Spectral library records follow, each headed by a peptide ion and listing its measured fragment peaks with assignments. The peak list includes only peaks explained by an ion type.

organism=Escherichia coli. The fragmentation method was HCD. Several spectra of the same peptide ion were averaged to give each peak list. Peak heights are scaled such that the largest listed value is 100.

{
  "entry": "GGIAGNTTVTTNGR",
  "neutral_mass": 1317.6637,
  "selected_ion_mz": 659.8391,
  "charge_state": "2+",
  "peakList": [[1020.508, 100, "y10"], [228.134, 90, "b3"], [548.279, 76, "y5"], [175.119, 74, "y1"], [748.393, 70, "y7"], [647.346, 59, "y6"], [849.445, 58, "y8"], [447.230, 20, "y4"], [963.482, 19, "y9"], [1091.540, 13, "y11"]]
}
Confidence: secure

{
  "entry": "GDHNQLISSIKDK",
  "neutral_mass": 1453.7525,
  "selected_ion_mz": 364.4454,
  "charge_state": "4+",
  "peakList": [[129.102, 100, "y1-H2O"], [677.383, 89, "y6"], [147.113, 40, "y1"], [339.195, 39, "y6²⁺"], [590.351, 37, "y5"], [110.072, 36, "imm. H"], [130.086, 31, "y1-NH3"], [395.737, 25, "y7²⁺"], [390.234, 22, "y3"], [262.140, 22, "y2"], [424.158, 20, "b4"], [552.216, 19, "b5"], [503.321, 17, "y4"], [535.188, 16, "b5-NH3"], [310.115, 15, "b3"], [295.678, 12, "y5²⁺"], [292.104, 11, "b3-H2O"], [101.071, 9, "imm. Q"], [244.129, 9, "y2-H2O"], [268.098, 7, "b5-NH3²⁺"]]
}
Confidence: secure